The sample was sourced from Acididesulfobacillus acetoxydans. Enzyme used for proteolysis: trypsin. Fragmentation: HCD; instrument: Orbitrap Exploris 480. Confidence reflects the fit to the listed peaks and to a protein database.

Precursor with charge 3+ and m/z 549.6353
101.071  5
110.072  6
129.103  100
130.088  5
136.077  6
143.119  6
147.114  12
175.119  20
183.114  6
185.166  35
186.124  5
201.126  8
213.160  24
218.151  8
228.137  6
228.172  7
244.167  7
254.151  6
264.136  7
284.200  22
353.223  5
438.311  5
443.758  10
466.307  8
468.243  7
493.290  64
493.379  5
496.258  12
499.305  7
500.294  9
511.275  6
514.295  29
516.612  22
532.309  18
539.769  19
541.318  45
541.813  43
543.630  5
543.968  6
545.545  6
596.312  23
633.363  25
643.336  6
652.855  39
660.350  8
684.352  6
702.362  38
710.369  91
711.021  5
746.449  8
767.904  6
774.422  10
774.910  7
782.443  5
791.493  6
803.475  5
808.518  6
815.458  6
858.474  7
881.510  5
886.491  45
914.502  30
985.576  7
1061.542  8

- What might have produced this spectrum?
  VKDLLSPAYAEERR
Certainty: secure
Lower-ranked matches: nothing close

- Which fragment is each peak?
  136.08 = immonium Y, 175.12 = y1+, 228.17 = b2+, 496.26 = y8++, 516.61 = y13+++, 539.77 = y9++, 543.63 = p-H2O+++, 543.97 = p-NH3+++, 596.31 = y10++, 652.86 = y11++, 660.35 = y5+, 710.37 = y12++, 774.42 = y13++